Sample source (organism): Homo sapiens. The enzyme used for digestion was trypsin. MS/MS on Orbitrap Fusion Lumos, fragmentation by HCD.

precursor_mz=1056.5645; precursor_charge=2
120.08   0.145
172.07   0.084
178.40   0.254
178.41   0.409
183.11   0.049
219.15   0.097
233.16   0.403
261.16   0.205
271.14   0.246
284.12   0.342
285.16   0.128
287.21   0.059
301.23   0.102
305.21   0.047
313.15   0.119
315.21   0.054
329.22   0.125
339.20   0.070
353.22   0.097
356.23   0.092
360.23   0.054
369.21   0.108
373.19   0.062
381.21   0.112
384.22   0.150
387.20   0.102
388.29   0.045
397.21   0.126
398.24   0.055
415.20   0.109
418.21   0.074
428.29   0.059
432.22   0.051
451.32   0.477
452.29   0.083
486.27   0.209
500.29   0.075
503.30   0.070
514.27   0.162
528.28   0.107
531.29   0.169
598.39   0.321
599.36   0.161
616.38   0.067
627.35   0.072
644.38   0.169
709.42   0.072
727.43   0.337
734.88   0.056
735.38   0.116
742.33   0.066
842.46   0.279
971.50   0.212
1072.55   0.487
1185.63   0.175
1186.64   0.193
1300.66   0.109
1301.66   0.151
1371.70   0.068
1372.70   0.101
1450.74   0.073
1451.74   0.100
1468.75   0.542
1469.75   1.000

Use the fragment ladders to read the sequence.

With m/z 1056.5645 and charge 2+, the precursor has a neutral mass of 2111.114 Da.

The y series goes from the C-terminus, and its starting value is water plus a proton (19.018):
y1 451.32: +432.30 = K(+304.21)
y2 598.39: +147.07 = F
y3 727.43: +129.04 = E
y4 842.46: +115.03 = D
y5 971.50: +129.04 = E
y6 1072.55: +101.05 = T
y7 1185.63: +113.08 = L/I
y8 1300.66: +115.03 = D
y9 1371.70: +71.04 = A
y10 1468.75: +97.05 = P
From: last y ion; to: whole peptide (MH+); difference: 643.37 = a gap that this step does not resolve

Beginning at a proton (1.007), read the b ions from the N-terminus:
b2 261.16: +260.15 = a gap that may be F + L/I (this step gives no order)
b3 360.23: +99.07 = V
b5 531.29: +171.06 = a gap that may be G + N (this step gives no order)
b6 644.38: +113.09 = L/I

Sequence with mass gaps: [260.15]V[171.06]LPADLTEDEFK[+304.2071]. Read L as L or I.

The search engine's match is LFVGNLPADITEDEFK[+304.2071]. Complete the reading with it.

LF accounts for the 260.15 gap (calc. 260.152).
GN accounts for the 171.06 gap (calc. 171.064).
The peptide's calculated mass is 2111.111 Da.

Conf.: secure, 99%
Interpreted peaks:
immonium F: 120.08
internal GN: 172.07
a2+: 233.16
b2+: 261.16
internal VGN: 271.14
internal PAD: 284.12
internal GNL: 285.16
whole tag: 305.21
b3+: 360.23
internal VGNL: 384.22
internal LPAD: 397.21
internal FVGN: 418.21
y1+: 451.32
a5+: 503.30
b5-NH3+: 514.27
b5+: 531.29
y2+: 598.39
a6+: 616.38
b6-NH3+: 627.35
b6+: 644.38
y3-H2O+: 709.42
y3+: 727.43
y10++: 734.88
y4+: 842.46
y5+: 971.50
y6+: 1072.55
y7+: 1185.63
y7+ isotope: 1186.64
y8+: 1300.66
y8+ isotope: 1301.66
y9+: 1371.70
y9+ isotope: 1372.70
y10-H2O+: 1450.74
y10-H2O+ isotope: 1451.74
y10+: 1468.75